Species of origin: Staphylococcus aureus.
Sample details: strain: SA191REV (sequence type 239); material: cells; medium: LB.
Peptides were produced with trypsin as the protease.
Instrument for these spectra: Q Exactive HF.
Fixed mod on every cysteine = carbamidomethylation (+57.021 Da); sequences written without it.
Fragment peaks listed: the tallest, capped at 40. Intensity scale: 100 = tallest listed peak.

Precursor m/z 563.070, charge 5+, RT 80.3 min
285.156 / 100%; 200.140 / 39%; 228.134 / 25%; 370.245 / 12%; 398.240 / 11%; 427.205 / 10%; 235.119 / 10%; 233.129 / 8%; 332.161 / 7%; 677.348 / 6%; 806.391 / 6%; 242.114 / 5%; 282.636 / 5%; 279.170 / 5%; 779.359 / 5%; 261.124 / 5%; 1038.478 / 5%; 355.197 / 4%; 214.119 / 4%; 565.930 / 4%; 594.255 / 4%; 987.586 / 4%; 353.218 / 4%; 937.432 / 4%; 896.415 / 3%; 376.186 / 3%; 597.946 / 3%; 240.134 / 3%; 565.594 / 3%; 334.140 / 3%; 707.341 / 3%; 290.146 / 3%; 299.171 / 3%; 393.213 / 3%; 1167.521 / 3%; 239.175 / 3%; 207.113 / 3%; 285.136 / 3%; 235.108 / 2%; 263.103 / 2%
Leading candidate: LPYAFDALEPHFDKETMEIHHDR
Confidence: 0.99
Modified residues: none
Elemental formula: C127H183N33O38S
Cleavages seen: 12 of 22
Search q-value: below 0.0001
Peaks accounted for:
mz,ion
282.64,y4^2+
290.15,y2
427.21,y3
565.59,y13^3+
565.93,y13^3+ 13C
597.95,y14^3+
677.35,y5
707.34,b6
779.36,y12^2+
806.39,y6
896.42,y14^2+
937.43,y7
1038.48,y8
1167.52,y9